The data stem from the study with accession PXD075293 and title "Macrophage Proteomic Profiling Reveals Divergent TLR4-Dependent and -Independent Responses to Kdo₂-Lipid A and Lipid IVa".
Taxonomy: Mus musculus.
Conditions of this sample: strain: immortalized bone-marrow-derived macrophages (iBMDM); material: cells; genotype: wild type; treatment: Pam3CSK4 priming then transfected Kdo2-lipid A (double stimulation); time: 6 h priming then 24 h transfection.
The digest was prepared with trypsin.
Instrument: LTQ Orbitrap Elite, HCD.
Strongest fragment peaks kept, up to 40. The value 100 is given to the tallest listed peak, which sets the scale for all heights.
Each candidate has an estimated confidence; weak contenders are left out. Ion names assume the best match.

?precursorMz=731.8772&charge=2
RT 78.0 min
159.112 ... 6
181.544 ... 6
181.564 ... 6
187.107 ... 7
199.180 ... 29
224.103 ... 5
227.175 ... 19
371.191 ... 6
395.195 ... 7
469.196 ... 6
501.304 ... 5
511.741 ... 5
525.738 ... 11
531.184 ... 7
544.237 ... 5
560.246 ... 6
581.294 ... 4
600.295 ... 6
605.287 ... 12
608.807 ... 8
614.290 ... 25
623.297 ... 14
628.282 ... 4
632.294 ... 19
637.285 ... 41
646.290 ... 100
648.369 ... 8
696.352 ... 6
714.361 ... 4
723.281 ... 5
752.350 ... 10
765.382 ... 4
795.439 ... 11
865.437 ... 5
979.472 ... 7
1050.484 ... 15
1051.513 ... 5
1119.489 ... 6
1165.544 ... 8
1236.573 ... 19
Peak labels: 199.18 a2, 227.18 b2, 371.19 internal LADA, 395.20 y3, 581.29 b6-NH3, 605.29 y5-H2O, 623.30 y5, 752.35 y6, 865.44 y7, 979.47 y8, 1051.51 b10-NH3, 1165.54 y10, 1236.57 y11
Assignment: LLADANLEEVTM[Oxidation]K 99%
Monoisotopic mass: 1461.7385 Da; Bond coverage: 7 of 12; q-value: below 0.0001; Organism: Mus musculus; Order taken from the database: D4-A5, E9-V10, T11-K13